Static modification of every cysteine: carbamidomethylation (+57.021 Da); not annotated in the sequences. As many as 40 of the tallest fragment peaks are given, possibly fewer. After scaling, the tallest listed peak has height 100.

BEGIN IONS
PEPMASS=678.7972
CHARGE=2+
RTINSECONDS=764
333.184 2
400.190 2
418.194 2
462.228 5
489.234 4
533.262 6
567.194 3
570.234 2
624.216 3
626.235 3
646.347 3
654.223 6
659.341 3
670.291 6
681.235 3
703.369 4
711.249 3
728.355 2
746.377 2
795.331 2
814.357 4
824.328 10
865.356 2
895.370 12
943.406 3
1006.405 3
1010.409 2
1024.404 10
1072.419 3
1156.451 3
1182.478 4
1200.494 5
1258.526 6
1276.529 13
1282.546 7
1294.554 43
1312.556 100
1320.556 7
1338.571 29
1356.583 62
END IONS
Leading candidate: GVQEESGLAETGR + an aluminium ion in place of three protons (+23.958 Da) (site open), probability 0.90
Organism: Periconia digitata
Matched peaks:
333.184 → y3
462.228 → y4
533.262 → y5
646.347 → y6
703.369 → y7
943.406 → y9
1200.494 → y11
567.194 → b5
654.223 → b6
711.249 → b7
824.328 → b8
895.370 → b9
1024.404 → b10
1182.478 → b12
1282.546 → y12-NH3
1006.405 → b10-H2O
626.235 → a6
670.291 → precursor-NH3(2+)
1356.583 → precursor

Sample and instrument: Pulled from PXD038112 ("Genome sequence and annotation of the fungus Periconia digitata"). The specimen is from Periconia digitata. Conditions of this sample: strain: Y3 (CNCM I-4278); material: mycelium. Cleaved with trypsin. Recorded on timsTOF Pro.